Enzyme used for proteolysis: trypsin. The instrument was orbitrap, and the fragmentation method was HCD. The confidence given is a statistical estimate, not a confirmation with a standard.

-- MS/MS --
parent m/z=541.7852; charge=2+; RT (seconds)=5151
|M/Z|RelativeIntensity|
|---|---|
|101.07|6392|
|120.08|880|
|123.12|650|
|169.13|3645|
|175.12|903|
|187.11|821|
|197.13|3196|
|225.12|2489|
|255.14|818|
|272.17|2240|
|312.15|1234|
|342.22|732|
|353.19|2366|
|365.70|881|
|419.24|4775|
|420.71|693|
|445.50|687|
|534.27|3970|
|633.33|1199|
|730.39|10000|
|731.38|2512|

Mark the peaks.
y1 +R 175.12, y2 +P 272.17, y3 +F 419.24, y4 +D 534.27, y5 +V 633.33, y6 +P 730.39, y6++ 365.70, b2 +[-17.0265]-QL 225.12, y2-NH3 255.14, a2 197.13, internal PVD 312.15, imm Q 101.07, imm F 120.08

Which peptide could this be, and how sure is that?
[-17.0265]-QLQPVDFPR
Estimated confidence: very strong

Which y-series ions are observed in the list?
y1, y2, y3, y4, y5 and y6.

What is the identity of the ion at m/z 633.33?
m/z 633.33 = y5; the last 5 residues (VDFPR), charge 1+.